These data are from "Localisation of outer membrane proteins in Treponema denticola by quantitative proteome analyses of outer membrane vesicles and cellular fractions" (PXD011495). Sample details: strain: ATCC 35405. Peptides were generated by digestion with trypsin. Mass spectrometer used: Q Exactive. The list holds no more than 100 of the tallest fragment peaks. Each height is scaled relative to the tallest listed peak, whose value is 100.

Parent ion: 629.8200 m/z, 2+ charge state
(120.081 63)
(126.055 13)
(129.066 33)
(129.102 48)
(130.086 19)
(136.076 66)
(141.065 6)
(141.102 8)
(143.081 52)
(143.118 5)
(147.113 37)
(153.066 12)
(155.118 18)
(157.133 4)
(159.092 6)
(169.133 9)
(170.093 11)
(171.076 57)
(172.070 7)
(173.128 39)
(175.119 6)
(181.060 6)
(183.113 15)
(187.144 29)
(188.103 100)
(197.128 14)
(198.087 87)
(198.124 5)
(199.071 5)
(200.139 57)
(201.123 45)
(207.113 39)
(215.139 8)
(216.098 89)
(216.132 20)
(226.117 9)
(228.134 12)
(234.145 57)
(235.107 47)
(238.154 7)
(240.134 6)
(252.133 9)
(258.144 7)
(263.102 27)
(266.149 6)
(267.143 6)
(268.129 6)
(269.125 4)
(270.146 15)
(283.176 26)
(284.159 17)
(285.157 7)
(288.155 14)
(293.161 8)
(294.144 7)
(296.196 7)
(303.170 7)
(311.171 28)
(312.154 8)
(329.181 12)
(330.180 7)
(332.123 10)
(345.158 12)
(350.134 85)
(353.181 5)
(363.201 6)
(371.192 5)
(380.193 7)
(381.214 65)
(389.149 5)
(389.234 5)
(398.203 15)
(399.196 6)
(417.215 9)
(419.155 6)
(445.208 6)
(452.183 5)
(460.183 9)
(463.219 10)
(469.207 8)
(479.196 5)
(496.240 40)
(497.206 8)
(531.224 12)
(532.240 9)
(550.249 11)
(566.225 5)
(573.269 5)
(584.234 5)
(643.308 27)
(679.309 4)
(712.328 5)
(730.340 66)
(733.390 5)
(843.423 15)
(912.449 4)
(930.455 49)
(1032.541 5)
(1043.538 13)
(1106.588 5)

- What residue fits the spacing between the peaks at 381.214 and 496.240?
  It works out to 115.026, which fits aspartate (D) (residue mass 115.027).

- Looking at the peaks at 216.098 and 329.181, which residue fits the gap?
  The residue mass of leucine or isoleucine (L/I) is 113.084, which matches the gap of 113.083.

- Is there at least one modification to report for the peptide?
  None.

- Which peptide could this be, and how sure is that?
  1. NTISISFDFSK (prob. 99%)

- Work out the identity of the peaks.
  120.081 Imm-F, 129.102 y1-H2O, 130.086 y1-NH3, 147.113 y1, 173.128 IS-CO internal, 183.113 IS-H2O internal, 187.144 TI-CO internal, 188.103 a2, 197.128 TI-H2O internal, 198.087 b2-H2O, 199.071 b2-NH3, 201.123 IS internal, 207.113 SF-CO internal, 215.139 TI internal, 216.098 b2, 216.132 y2-H2O, 234.145 y2, 235.107 SF internal, 263.102 FD internal, 270.146 SIS-H2O internal, 288.155 SIS internal, 311.171 b3-H2O, 312.154 b3-NH3, 329.181 b3, 332.123 SFD-H2O internal, 350.134 SFD internal, 363.201 y3-H2O, 381.214 y3, 398.203 b4-H2O, 463.219 ISFD internal, 496.240 y4, 497.206 SFDF internal, 643.308 y5, 712.328 y6-H2O, 730.340 y6, 843.423 y7, 912.449 y8-H2O, 930.455 y8, 1043.538 y9

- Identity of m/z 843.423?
  It is y7 at m/z 843.423: the last 7 residues (ISFDFSK), charge 1+.

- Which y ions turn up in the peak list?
  y1, y2, y3, y4, y5, y6, y7, y8 and y9.